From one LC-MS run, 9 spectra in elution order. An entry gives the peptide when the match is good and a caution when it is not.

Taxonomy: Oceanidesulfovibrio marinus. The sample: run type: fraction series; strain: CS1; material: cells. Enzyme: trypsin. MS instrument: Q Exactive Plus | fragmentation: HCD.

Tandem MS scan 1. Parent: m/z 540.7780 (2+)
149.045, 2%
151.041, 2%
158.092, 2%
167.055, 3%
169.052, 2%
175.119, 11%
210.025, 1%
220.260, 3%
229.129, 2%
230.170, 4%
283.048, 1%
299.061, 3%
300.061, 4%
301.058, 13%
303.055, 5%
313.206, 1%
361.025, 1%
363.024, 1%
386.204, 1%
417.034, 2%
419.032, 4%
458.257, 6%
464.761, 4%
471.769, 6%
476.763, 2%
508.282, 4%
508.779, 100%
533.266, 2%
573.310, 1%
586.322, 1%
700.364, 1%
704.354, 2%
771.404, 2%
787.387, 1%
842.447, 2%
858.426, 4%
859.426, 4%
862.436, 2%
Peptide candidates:
* (+229.16)-M(+15.99)MAANAAR [65%]
* anything else [35%]
Peak identities: 175.119 [y1]; 573.310 [y6]; 704.354 [y7]; 158.092 [y1-NH3]; 229.129 [y2-NH3]; 586.322 [b4-CH4SO]; 700.364 [b5-CH4SO]; 771.404 [b6-CH4SO]; 508.779 [precursor-CH4SO^2+]; 230.170 [cleaved tag]

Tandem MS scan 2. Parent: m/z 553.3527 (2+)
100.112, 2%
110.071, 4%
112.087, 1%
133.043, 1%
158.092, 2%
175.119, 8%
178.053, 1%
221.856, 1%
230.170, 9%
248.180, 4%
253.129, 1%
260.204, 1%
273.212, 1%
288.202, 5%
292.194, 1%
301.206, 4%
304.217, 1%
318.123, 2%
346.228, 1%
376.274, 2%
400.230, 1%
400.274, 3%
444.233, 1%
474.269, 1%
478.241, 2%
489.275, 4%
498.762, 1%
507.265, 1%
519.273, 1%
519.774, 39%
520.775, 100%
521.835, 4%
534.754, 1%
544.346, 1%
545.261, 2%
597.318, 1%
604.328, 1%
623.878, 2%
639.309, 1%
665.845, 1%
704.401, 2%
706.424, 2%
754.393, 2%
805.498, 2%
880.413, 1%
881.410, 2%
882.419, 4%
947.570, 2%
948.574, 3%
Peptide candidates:
* (+229.16)-AVGTATK(+229.16) [25%]
* anything else [75%]
Peak identities: 376.274 [y1]; 706.424 [y5]; 805.498 [y6]; 301.206 [b1]; 400.274 [b2]; 273.212 [a1]; 544.346 [precursor-H2O^2+]; 230.170 [cleaved tag]

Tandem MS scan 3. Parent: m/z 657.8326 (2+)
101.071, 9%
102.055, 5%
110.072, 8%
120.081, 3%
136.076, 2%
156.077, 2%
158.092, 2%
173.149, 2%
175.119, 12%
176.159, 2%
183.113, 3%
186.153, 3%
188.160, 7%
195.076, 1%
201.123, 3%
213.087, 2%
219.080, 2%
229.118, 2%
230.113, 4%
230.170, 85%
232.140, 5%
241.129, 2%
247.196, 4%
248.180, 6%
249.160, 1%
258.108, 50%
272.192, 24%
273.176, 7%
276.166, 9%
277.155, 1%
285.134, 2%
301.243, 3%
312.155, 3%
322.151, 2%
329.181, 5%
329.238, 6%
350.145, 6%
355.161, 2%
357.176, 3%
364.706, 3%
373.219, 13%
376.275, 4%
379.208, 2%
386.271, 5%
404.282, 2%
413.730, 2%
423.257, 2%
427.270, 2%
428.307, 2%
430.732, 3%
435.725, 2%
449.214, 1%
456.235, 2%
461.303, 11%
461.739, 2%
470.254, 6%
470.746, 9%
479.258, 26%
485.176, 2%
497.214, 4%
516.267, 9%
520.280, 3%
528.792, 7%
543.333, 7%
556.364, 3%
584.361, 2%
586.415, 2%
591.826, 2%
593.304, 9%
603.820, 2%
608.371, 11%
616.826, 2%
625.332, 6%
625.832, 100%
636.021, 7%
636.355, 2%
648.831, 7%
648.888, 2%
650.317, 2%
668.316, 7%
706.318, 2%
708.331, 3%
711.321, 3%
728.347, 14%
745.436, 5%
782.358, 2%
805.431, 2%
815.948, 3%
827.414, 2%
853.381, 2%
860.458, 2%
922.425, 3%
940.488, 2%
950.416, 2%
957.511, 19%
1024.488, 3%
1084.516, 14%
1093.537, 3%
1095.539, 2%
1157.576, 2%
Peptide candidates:
* (+229.16)-VVDDFSTM(+15.99)R [60%]
* anything else [40%]
Peak identities: 175.119 [y1]; 322.151 [y2]; 329.238 [b1]; 428.307 [b2]; 543.333 [b3]; 805.431 [b5]; 158.092 [y1-NH3]; 593.304 [y5-CH4SO]; 708.331 [y6-CH4SO]; 922.425 [y8-CH4SO]; 301.243 [a1]; 625.832 [precursor-CH4SO^2+]; 648.831 [precursor-H2O^2+]; 120.081 [Imm-F]; 230.170 [cleaved tag]

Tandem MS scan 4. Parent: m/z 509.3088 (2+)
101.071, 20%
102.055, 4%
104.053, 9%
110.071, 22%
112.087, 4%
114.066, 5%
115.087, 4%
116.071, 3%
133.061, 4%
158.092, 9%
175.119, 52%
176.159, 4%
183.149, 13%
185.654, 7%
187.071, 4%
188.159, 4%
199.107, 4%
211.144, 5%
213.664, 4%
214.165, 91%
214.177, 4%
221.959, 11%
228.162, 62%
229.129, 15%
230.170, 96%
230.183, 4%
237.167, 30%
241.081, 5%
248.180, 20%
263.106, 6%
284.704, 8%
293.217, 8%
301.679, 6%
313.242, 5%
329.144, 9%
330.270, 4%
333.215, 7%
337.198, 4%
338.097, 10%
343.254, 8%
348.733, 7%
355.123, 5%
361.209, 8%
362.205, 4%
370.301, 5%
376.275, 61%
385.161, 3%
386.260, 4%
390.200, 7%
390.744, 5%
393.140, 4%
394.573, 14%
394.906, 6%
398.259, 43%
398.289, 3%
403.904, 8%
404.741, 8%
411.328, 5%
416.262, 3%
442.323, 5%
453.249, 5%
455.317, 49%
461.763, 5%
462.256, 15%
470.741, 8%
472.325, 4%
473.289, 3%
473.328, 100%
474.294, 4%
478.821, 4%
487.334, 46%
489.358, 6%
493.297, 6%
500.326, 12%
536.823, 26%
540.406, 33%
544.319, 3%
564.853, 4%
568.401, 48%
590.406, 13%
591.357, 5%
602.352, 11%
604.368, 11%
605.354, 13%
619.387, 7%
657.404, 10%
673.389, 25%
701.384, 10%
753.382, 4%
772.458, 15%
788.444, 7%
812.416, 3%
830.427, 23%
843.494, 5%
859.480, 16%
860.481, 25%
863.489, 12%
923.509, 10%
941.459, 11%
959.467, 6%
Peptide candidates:
* (+229.16)-MLQAVAR [80%]
* anything else [20%]
Peak identities: 175.119 [y1]; 416.262 [y4]; 544.319 [y5]; 657.404 [y6]; 361.209 [b1]; 474.294 [b2]; 602.352 [b3]; 673.389 [b4]; 772.458 [b5]; 843.494 [b6]; 158.092 [y1-NH3]; 229.129 [y2-NH3]; 333.215 [a1]; 101.071 [Imm-Q]; 104.053 [Imm-M]; 112.087 [Imm-R-NH3]; 230.170 [cleaved tag]

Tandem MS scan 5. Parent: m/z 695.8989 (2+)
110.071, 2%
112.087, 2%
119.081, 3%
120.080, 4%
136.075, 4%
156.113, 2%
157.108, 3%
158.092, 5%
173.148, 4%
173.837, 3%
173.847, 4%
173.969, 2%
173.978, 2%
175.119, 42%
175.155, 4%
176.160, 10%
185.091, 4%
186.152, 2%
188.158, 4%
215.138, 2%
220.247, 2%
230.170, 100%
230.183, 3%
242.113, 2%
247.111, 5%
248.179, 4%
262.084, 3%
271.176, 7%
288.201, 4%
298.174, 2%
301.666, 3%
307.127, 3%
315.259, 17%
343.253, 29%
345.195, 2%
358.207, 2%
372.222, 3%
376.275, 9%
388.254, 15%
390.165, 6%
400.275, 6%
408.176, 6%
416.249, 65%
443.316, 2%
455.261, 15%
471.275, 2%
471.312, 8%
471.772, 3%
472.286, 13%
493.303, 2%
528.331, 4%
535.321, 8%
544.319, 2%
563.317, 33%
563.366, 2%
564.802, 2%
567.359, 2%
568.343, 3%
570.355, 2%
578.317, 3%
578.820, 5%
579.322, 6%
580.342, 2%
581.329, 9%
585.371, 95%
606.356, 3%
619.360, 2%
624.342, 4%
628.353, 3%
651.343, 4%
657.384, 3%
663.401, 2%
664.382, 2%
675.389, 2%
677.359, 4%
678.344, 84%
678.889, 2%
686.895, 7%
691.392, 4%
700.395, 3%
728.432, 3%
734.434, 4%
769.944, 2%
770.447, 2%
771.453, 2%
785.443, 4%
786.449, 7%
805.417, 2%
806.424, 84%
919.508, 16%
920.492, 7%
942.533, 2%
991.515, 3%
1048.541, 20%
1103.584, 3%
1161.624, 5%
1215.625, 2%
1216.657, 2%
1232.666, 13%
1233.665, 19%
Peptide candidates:
* (+229.16)-IGAGYDIPSIR [99%]
Peak identities: 175.119 [y1]; 288.201 [y2]; 472.286 [y4]; 585.371 [y5]; 700.395 [y6]; 920.492 [y8]; 991.515 [y9]; 1048.541 [y10]; 343.253 [b1]; 400.275 [b2]; 471.312 [b3]; 528.331 [b4]; 691.392 [b5]; 806.424 [b6]; 919.508 [b7]; 1103.584 [b9]; 1216.657 [b10]; 157.108 [y1-H2O]; 158.092 [y1-NH3]; 271.176 [y2-NH3]; 358.207 [y3-NH3]; 455.261 [y4-NH3]; 567.359 [y5-H2O]; 568.343 [y5-NH3]; 315.259 [a1]; 443.316 [a3]; 663.401 [a5]; 686.895 [precursor-H2O^2+]; 185.091 [internal PS]; 298.174 [internal IPS]; 112.087 [Imm-R-NH3]; 136.075 [Imm-Y]; 230.170 [cleaved tag]

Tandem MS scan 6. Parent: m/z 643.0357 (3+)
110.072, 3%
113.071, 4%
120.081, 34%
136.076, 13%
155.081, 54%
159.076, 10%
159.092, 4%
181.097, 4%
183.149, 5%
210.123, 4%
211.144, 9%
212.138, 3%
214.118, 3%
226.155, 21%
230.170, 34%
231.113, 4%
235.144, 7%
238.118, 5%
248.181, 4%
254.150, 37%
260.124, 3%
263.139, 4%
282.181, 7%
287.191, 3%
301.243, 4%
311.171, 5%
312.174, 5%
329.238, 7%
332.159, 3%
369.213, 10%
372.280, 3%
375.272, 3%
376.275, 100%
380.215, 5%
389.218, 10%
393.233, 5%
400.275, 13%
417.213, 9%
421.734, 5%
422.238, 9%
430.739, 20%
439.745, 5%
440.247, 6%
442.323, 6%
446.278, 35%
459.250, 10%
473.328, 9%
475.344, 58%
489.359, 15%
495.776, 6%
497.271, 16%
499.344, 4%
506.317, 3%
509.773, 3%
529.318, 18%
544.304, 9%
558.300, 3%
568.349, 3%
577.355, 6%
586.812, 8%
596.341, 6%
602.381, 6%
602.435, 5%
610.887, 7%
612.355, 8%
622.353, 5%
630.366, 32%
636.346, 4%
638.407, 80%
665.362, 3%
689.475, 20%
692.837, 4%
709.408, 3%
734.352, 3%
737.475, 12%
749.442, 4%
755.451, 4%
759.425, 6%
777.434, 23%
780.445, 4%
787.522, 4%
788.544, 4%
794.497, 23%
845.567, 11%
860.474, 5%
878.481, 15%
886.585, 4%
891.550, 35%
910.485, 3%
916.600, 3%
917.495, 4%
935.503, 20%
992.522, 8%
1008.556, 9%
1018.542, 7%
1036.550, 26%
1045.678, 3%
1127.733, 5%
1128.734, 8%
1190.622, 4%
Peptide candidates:
* (+229.16)-VAETFTGTPGVYVK(+229.16) [99%]
Peak identities: 376.275 [y1]; 475.344 [y2]; 638.407 [y3]; 737.475 [y4]; 794.497 [y5]; 891.550 [y6]; 446.278 [y6^2+]; 329.238 [b1]; 400.275 [b2]; 529.318 [b3]; 630.366 [b4]; 777.434 [b5]; 878.481 [b6]; 935.503 [b7]; 1036.550 [b8]; 1190.622 [b10]; 612.355 [b4-H2O]; 759.425 [b5-H2O]; 860.474 [b6-H2O]; 917.495 [b7-H2O]; 1018.542 [b8-H2O]; 301.243 [a1]; 372.280 [a2]; 749.442 [a5]; 1008.556 [a8]; 155.081 [internal PG]; 159.076 [internal TG]; 235.144 [internal VY-CO]; 254.150 [internal PGV]; 260.124 [internal TGT]; 263.139 [internal VY]; 417.213 [internal PGVY]; 120.081 [Imm-F]; 136.076 [Imm-Y]; 230.170 [cleaved tag]

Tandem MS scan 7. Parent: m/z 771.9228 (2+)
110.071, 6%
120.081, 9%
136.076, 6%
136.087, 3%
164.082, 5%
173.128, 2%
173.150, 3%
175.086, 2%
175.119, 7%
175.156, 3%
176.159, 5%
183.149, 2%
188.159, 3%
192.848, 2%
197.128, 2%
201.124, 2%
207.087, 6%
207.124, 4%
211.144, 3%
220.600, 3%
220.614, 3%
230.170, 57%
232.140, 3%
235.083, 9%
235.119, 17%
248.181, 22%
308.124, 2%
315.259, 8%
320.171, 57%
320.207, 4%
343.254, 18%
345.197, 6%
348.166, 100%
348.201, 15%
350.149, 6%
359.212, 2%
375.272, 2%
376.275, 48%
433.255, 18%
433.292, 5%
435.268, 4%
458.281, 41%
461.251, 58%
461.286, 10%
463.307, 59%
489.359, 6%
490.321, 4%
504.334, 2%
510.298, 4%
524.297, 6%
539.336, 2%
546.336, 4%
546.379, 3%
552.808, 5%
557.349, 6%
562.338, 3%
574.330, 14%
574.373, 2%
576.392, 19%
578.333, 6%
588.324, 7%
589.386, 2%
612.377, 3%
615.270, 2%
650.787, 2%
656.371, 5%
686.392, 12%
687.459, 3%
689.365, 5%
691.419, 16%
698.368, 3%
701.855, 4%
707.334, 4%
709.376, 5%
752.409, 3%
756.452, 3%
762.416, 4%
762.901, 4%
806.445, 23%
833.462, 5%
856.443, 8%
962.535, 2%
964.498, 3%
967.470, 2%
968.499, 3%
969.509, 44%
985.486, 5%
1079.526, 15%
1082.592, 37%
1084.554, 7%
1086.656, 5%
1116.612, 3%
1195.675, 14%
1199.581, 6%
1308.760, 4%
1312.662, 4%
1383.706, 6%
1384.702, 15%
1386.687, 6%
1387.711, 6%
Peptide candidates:
* (+229.16)-LDVEFMDSK(+229.16) isolated at M+1 [99%]
Peak identities: 376.275 [y1]; 463.307 [y2]; 578.333 [y3]; 709.376 [y4]; 856.443 [y5]; 985.486 [y6]; 1084.554 [y7]; 1199.581 [y8]; 343.254 [b1]; 458.281 [b2]; 557.349 [b3]; 686.392 [b4]; 833.462 [b5]; 964.498 [b6]; 1079.526 [b7]; 967.470 [y6-H2O]; 539.336 [b3-H2O]; 315.259 [a1]; 762.416 [precursor-H2O^2+]; 762.901 [precursor-NH3^2+]; 120.081 [Imm-F]; 230.170 [cleaved tag]

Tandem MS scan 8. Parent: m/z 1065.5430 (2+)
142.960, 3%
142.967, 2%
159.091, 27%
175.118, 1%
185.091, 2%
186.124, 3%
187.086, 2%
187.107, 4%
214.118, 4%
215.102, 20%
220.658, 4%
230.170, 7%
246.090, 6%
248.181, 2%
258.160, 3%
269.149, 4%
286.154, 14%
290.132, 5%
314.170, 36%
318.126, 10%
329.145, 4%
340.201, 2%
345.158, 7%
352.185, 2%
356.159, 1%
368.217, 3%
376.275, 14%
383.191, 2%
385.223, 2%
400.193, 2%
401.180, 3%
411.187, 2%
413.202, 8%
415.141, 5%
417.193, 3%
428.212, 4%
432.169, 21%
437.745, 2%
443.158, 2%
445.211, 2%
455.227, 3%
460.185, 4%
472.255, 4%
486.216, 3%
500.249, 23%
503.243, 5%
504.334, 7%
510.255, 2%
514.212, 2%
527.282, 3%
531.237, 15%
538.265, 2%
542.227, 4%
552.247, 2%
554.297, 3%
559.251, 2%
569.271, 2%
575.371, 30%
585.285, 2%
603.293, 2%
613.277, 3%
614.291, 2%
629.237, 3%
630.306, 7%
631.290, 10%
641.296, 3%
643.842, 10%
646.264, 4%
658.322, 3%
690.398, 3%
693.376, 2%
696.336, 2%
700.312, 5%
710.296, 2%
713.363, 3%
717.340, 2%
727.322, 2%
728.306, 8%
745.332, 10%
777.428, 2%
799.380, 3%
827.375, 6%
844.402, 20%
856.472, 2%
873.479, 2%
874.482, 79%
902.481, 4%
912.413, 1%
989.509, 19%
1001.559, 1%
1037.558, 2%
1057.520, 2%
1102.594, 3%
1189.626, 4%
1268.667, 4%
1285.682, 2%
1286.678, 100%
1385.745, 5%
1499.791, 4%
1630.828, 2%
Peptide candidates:
* DVVWMNVPSIDPSDAQK(+229.16) [99%]
Peak identities: 376.275 [y1]; 504.334 [y2]; 575.371 [y3]; 690.398 [y4]; 777.428 [y5]; 874.482 [y6]; 989.509 [y7]; 1102.594 [y8]; 1189.626 [y9]; 1286.678 [y10]; 643.842 [y10^2+]; 1385.745 [y11]; 693.376 [y11^2+]; 1499.791 [y12]; 1630.828 [y13]; 215.102 [b2]; 314.170 [b3]; 500.249 [b4]; 631.290 [b5]; 745.332 [b6]; 844.402 [b7]; 856.472 [y6-H2O]; 1268.667 [y10-H2O]; 613.277 [b5-H2O]; 727.322 [b6-H2O]; 728.306 [b6-NH3]; 827.375 [b7-NH3]; 187.107 [a2]; 472.255 [a4]; 603.293 [a5]; 717.340 [a6]; 185.091 [internal PS]; 186.124 [internal NV-CO]; 214.118 [internal NV]; 246.090 [internal MN]; 258.160 [internal VW-CO]; 286.154 [internal VW]; 290.132 [internal WM-CO]; 318.126 [internal WM]; 345.158 [internal MNV]; 385.223 [internal VVW]; 413.202 [internal PSID]; 417.193 [internal VWM]; 432.169 [internal WMN]; 510.255 [internal PSIDP]; 531.237 [internal VWMN]; 159.091 [Imm-W]; 230.170 [cleaved tag]

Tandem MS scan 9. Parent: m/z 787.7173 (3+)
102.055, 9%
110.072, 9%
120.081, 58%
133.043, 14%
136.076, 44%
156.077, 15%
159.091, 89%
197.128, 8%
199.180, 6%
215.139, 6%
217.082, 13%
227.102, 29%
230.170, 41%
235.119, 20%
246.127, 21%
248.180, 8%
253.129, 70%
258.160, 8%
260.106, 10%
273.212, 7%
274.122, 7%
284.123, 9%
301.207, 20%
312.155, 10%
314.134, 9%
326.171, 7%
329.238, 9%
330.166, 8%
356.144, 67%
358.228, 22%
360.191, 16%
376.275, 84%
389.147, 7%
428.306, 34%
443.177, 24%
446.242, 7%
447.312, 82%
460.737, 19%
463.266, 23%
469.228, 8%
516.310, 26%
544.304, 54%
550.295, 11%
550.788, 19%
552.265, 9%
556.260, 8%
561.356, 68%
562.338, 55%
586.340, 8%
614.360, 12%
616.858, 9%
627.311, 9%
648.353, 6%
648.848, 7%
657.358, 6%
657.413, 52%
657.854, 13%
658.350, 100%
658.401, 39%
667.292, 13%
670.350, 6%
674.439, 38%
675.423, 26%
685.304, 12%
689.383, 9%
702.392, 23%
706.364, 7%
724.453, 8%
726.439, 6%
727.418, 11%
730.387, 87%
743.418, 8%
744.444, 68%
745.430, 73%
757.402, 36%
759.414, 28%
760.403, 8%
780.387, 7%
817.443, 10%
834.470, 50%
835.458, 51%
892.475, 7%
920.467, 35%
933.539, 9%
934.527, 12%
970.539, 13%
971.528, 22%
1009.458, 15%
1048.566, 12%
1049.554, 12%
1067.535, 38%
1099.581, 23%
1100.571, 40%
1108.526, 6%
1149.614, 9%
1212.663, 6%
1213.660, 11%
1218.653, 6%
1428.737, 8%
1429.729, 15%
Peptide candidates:
* (+229.16)-LQDGNYFWVNDTSEPLPH [98%]
Peak identities: 156.077 [y1]; 253.129 [y2]; 463.266 [y4]; 780.387 [y7]; 1009.458 [y9]; 1108.526 [y10]; 586.340 [b3]; 757.402 [b5]; 920.467 [b6]; 1067.535 [b7]; 235.119 [y2-H2O]; 892.475 [a6]; 102.055 [Imm-E]; 110.072 [Imm-H]; 120.081 [Imm-F]; 136.076 [Imm-Y]; 159.091 [Imm-W]; 230.170 [cleaved tag]